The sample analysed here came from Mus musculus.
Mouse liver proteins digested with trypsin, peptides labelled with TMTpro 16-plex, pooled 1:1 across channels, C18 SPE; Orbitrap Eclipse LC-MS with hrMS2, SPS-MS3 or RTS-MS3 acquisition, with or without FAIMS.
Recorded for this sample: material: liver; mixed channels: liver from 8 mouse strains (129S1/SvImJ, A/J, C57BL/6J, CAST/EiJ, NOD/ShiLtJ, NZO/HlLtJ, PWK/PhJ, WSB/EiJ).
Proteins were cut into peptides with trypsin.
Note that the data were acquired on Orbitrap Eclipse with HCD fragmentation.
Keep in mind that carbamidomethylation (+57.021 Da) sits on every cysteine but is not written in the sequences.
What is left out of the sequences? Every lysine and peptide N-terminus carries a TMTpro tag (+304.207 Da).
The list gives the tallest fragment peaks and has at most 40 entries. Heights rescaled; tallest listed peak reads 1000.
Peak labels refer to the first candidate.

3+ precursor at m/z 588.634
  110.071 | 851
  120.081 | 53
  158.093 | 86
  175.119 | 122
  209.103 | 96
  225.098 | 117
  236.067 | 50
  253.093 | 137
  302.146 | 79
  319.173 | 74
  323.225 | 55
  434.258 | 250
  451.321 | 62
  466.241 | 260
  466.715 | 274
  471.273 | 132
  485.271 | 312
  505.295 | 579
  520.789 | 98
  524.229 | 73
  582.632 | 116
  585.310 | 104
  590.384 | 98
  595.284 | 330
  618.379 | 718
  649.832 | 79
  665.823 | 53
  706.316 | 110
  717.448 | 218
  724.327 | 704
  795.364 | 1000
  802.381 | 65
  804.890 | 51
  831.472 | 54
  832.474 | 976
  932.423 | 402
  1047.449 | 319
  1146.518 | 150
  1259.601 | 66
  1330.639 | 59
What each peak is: 795.364 is y7, 832.474 is b5, 110.071 is Imm-H, 618.379 is b3, 724.327 is y6, 505.295 is b2, 932.423 is y8, 595.284 is y5, 1047.449 is y9, 485.271 is b6(2+), 466.715 is y8(2+), 466.241 is y4, 434.258 is b1, 717.448 is b4, 1146.518 is y10, 253.093 is internal DH, 175.119 is y1, 225.098 is internal DH-28, 582.632 is parent-18(3+), 706.316 is y6-18, 585.310 is b8(2+), 590.384 is a3, 520.789 is b7(2+), 209.103 is internal HA, 158.093 is y1-17, 649.832 is b9(2+), 302.146 is y3-17, 319.173 is y3, 524.229 is y9(2+), 1259.601 is y11, 1330.639 is y12, 120.081 is Imm-F, 665.823 is y12(2+)
Likeliest peptide: EALVDHAEEFSGR 99%
Chemical formula: C70[13C]7H119N19[15N]2O26
Theoretical neutral mass: 1762.8811 Da
Bond coverage: 11 of 12
Protein: Cytochrome P450 2A12 (Cyp2a12, P56593)
Neutral mass: 1762.880 Da